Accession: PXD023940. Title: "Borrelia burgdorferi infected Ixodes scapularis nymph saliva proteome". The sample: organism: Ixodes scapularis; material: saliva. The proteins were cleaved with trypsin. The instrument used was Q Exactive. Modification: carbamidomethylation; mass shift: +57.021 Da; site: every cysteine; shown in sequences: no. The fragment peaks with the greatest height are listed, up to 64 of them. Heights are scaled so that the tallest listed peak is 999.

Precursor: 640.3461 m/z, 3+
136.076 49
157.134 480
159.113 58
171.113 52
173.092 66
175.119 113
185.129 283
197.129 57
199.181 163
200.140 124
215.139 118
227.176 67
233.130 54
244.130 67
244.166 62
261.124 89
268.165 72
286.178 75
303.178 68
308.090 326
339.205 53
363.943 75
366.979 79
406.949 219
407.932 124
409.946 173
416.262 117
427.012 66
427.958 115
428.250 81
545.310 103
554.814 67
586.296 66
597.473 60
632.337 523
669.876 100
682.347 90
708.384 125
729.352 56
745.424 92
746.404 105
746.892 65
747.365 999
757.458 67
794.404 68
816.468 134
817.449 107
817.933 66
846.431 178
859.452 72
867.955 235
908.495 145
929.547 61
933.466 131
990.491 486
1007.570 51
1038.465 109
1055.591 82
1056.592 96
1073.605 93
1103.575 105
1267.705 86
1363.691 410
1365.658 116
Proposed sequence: ALTAAKPYIGSVDSEIQR
Chance of being right: 0.99
PTMs: none | Molecular formula: C84H139N23O28 | Bonds covered: 14 of 17 | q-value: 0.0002 | Neutral mass: 1918.016 Da | Order not shown by the fragments: A1-L2, P7-Y8
Peaks accounted for: immonium Y (136.076); a2 (157.134); IG internal (171.113); TA internal (173.092); y1 (175.119); b2 (185.129); LT-18 internal (197.129); AK internal (200.140); LT internal (215.139); PY-28 internal (233.130); TAA internal (244.130); PY internal (261.124); b3-18 (268.165); b3 (286.178); y2 (303.178); b4-18 (339.205); y3 (416.262); b5 (428.250); y4 (545.310); y5 (632.337); y12(2+) (682.347); y6-18 (729.352); y13(2+) (746.404); y6 (747.365); b8 (816.468); y7 (846.431); y16-17(2+) (859.452); y16(2+) (867.955); b9 (929.547); y8 (933.466); y9 (990.491); b11-18 (1055.591); b11-18 iso1 (1056.592); b11 (1073.605); y10 (1103.575); y12 (1363.691)